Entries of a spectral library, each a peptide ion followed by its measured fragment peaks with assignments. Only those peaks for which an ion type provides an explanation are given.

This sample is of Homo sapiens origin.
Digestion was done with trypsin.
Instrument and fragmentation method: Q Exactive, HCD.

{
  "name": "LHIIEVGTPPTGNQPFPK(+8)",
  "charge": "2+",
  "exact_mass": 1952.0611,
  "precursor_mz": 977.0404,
  "productMz": [110.072, 223.155, 227.174, 251.150, 252.180, 346.225, 364.235, 477.319, 493.275, 496.298, 578.362, 595.280, 606.360, 705.431, 845.482, 863.493, 993.523, 1073.540, 1090.578, 1191.612, 1248.643, 1330.692, 1347.705, 1459.743, 1476.729, 1477.735, 1589.810, 1702.895],
  "intensity": [114, 167, 47, 1000, 181, 49, 892, 147, 68, 136, 54, 133, 309, 269, 64, 122, 58, 112, 729, 116, 403, 54, 147, 52, 97, 118, 138, 86],
  "ion": ["imm(H)", "a2", "internal-II", "b2", "y2", "b3-H2O", "b3", "b4", "internal-HIIE", "y4", "a5", "internal-PPTGNQ", "b5", "b6", "b8-H2O", "b8", "y9", "y10-NH3", "y10", "y11", "y12", "y13-NH3", "y13", "y14-NH3", "y14", "y14 iso1", "y15", "y16"]
}
Assignment confidence: 99%

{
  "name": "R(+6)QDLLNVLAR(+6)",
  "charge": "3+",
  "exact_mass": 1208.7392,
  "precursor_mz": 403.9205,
  "productMz": [157.133, 164.113, 181.139, 185.129, 186.124, 214.119, 235.149, 252.178, 291.184, 365.259, 406.215, 464.329, 519.299, 561.345, 578.373, 632.384, 746.425],
  "intensity": [55, 71, 377, 60, 78, 64, 63, 319, 63, 458, 1000, 271, 838, 126, 606, 212, 333],
  "ion": ["internal-LA-CO", "y1-NH3", "y1", "internal-LA", "internal-NV-CO", "internal-NV", "y2-NH3", "y2", "b2", "y3", "b3", "y4", "b4", "y5-NH3", "y5", "b5", "b6"]
}
Assignment confidence: 99%

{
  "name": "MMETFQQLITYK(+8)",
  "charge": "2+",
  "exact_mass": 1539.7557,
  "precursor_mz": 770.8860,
  "productMz": [101.071, 104.053, 120.081, 136.076, 137.117, 155.127, 233.096, 235.093, 242.151, 249.125, 257.125, 261.090, 263.088, 318.191, 377.184, 392.132, 419.239, 532.320, 645.402, 901.526, 1048.594, 1149.639, 1278.682],
  "intensity": [249, 746, 595, 172, 136, 282, 108, 1000, 129, 87, 84, 153, 551, 161, 87, 234, 483, 203, 180, 236, 294, 387, 387],
  "ion": ["imm(Q)", "imm(M)", "imm(F)", "imm(Y)", "y1-H2O", "y1", "internal-ME-CO", "a2", "internal-QL", "internal-TF", "internal-QQ", "internal-ME", "b2", "y2", "internal-TFQ", "b3", "y3", "y4", "y5", "y7", "y8", "y9", "y10"]
}
Assignment confidence: 99%